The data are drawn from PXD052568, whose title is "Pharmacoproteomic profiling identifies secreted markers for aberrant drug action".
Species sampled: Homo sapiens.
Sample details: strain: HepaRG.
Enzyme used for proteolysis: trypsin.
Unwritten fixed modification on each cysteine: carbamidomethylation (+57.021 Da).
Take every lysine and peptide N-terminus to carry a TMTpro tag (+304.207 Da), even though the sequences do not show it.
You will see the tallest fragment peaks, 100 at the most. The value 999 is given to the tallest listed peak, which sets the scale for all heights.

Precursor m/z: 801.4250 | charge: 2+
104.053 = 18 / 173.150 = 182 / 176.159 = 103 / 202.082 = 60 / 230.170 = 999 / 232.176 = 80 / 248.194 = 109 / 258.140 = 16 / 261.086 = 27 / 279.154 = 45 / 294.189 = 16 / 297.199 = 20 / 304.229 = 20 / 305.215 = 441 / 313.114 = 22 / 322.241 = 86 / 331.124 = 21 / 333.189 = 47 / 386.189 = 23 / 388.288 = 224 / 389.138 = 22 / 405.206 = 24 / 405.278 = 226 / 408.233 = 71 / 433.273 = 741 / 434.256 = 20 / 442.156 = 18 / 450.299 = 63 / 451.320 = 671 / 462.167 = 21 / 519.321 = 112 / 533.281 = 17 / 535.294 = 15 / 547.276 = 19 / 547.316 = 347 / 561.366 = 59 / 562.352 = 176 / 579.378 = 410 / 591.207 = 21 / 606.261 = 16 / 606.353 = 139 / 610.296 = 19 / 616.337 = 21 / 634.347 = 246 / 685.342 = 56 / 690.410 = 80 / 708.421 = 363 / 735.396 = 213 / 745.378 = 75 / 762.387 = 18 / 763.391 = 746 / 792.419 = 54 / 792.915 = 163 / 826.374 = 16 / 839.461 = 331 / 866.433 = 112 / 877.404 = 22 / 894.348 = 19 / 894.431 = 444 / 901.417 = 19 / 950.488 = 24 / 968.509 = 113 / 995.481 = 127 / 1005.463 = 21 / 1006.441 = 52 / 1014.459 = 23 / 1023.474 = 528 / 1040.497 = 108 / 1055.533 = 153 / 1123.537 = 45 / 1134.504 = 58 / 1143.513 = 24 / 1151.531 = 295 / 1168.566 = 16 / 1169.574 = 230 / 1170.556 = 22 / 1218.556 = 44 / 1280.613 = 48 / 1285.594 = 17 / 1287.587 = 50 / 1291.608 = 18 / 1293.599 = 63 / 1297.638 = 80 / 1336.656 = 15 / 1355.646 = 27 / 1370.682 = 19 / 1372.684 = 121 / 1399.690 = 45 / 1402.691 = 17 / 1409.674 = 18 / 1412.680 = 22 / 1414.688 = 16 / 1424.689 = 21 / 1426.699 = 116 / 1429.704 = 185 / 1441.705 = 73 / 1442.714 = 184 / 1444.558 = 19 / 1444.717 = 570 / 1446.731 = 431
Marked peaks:
ion	m/z
y1 +K	451.320
y2 +Q	579.378
y3 +E	708.421
y4 +M	839.461
y5 +E	968.509
y6 +S	1055.533
y7 +N	1169.574
b1 +Q	433.273
b2 +N	547.316
b3 +S	634.347
b4 +E	763.391
b5 +M	894.431
b6 +E	1023.474
b7 +Q	1151.531
y2-H2O	561.366
y2-NH3	562.352
y3-H2O	690.410
y5-H2O	950.488
b3-H2O	616.337
b4-H2O	745.378
b5-NH3	877.404
b6-H2O	1005.463
b6-NH3	1006.441
b7-NH3	1134.504
a1	405.278
a2	519.321
a3	606.353
a4	735.396
a5	866.433
a6	995.481
a7	1123.537
precursor-H2O(2+)	792.419
precursor-NH3(2+)	792.915
NS internal	202.082
NSE-H2O internal	313.114
NSE internal	331.124
NSEM internal	462.167
immonium M	104.053
cleaved tag	305.215
Candidates: {"QNSEMEQK": "99%"}
Theoretical neutral mass: 1600.8376 Da | Precursor mass error: -1.3 ppm | Protein: Golgin subfamily A member 4 (GOLGA4, Q13439) | Residues whose order the peaks leave open: none